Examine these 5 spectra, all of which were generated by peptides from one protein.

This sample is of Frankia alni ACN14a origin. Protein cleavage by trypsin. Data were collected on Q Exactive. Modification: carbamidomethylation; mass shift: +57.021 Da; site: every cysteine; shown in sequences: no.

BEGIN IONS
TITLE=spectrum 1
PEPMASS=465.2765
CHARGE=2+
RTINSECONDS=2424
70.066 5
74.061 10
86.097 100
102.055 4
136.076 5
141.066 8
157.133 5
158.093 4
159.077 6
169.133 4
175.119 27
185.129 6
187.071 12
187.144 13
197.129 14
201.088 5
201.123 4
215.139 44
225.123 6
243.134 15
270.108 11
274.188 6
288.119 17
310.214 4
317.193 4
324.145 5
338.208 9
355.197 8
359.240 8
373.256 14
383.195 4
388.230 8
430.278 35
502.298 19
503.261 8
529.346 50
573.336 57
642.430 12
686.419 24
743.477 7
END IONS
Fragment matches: 175.119 = y1 +R, 359.240 = y3 +AL, 430.278 = y4 +A, 529.346 = y5 +V, 642.430 = y6 +L, 743.477 = y7 +T, 187.071 = b2 +AD, 288.119 = b3 +T, 158.093 = y1-NH3, 270.108 = b3-H2O, 383.195 = b4-H2O, 159.077 = a2, 157.133 = int. AL-CO, 185.129 = int. AL, 187.144 = int. TL-CO, 197.129 = int. TL-H2O, 215.139 = int. TL, 74.061 = imm(T), 86.097 = imm(L/I)
Sequence: ADTLVAALR (confidence 99%)

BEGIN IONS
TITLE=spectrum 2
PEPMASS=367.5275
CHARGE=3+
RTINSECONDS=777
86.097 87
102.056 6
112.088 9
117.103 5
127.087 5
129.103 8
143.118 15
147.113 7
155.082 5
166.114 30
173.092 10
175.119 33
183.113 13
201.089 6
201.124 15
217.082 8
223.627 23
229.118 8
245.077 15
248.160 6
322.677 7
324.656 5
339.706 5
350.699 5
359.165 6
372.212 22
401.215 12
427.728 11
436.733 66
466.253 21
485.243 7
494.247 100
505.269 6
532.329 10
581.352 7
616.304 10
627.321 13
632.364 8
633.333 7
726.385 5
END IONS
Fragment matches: 175.119 = y1 +R, 401.215 = y3 +PE, 322.677 = y5++ +SR, 372.212 = y6++ +V, 436.733 = y7++ +E, 494.247 = y8++ +D, 229.118 = b2 +LD, 627.321 = y5-NH3, 726.385 = y6-NH3, 427.728 = y7-H2O++, 485.243 = y8-H2O++, 201.124 = a2, 217.082 = int. DE-CO, 245.077 = int. DE, 86.097 = imm(L/I), 102.056 = imm(E), 112.088 = imm(R-NH3)
Sequence: LDEVSRPER (confidence 99%)

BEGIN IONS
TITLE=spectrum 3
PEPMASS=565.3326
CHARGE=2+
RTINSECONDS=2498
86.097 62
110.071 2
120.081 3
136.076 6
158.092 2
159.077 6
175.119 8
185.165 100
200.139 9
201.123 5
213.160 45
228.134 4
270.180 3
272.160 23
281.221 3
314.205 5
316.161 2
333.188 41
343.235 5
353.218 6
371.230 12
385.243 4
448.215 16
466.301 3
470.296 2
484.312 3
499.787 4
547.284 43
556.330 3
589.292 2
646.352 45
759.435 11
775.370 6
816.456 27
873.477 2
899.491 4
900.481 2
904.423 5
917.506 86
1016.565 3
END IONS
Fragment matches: 175.119 = y1 +R, 333.188 = y3 +TG, 448.215 = y4 +D, 547.284 = y5 +V, 646.352 = y6 +V, 759.435 = y7 +L, 816.456 = y8 +G, 917.506 = y9 +T, 1016.565 = y10 +V, 213.160 = b2 +LV, 314.205 = b3 +T, 371.230 = b4 +G, 484.312 = b5 +L, 158.092 = y1-NH3, 316.161 = y3-NH3, 899.491 = y9-H2O, 900.481 = y9-NH3, 499.787 = y10-H2O++, 353.218 = b4-H2O, 466.301 = b5-H2O, 185.165 = a2, 343.235 = a4, 556.330 = precursor-H2O++, 159.077 = int. TG, 201.123 = int. VT, 270.180 = int. GLV, 272.160 = int. TGL, 86.097 = imm(L/I)
Sequence: LVTGLVVDTGR (confidence 99%)

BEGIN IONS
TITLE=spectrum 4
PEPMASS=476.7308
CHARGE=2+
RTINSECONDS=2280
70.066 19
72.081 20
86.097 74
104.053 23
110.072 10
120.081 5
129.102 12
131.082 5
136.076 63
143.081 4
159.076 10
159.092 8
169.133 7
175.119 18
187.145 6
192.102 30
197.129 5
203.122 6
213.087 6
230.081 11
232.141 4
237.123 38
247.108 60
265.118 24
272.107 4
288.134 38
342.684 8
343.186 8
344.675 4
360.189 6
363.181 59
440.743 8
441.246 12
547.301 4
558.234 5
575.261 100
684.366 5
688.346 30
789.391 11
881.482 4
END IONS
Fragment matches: 175.119 = y1 +R, 232.141 = y2 +G, 363.181 = y3 +M, 575.261 = y5 +PD, 288.134 = y5++, 688.346 = y6 +L, 344.675 = y6++, 789.391 = y7 +T, 265.118 = b2 +YT, 558.234 = y5-NH3, 247.108 = b2-H2O, 360.189 = b3-H2O, 237.123 = a2, 213.087 = int. PD, 70.066 = imm(P), 86.097 = imm(L/I), 104.053 = imm(M), 136.076 = imm(Y)
Sequence: YTLPDMGR (confidence 99%)

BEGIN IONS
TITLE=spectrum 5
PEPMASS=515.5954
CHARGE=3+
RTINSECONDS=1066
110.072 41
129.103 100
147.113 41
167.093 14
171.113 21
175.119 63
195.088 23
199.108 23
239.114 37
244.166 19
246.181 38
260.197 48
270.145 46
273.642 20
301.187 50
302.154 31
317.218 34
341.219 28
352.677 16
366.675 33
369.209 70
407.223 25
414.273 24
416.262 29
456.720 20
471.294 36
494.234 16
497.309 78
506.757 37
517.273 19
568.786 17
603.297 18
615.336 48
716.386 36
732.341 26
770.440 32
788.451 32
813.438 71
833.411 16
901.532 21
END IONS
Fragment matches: 175.119 = y1 +R, 615.336 = y5, 716.386 = y6 +T, 813.438 = y7 +P, 407.223 = y7++, 568.786 = y10++ +HGE, 239.114 = b2 +TH, 273.642 = b5++ +GIH, 603.297 = b6 +G, 302.154 = b6++, 732.341 = b7 +E, 366.675 = b7++, 456.720 = b9-H2O++, 110.072 = imm(H)
Sequence: THGIHGEPTVFGHR (confidence 99%)

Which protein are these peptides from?
Adenylosuccinate lyase (purB, Q0RB98).

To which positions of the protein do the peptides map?
YTLPDMGR (5-12), ADTLVAALR (119-127), THGIHGEPTVFGHR (142-155), LVTGLVVDTGR (332-342), LDEVSRPER (411-419).

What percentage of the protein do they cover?
Coverage 12% (51/435 residues).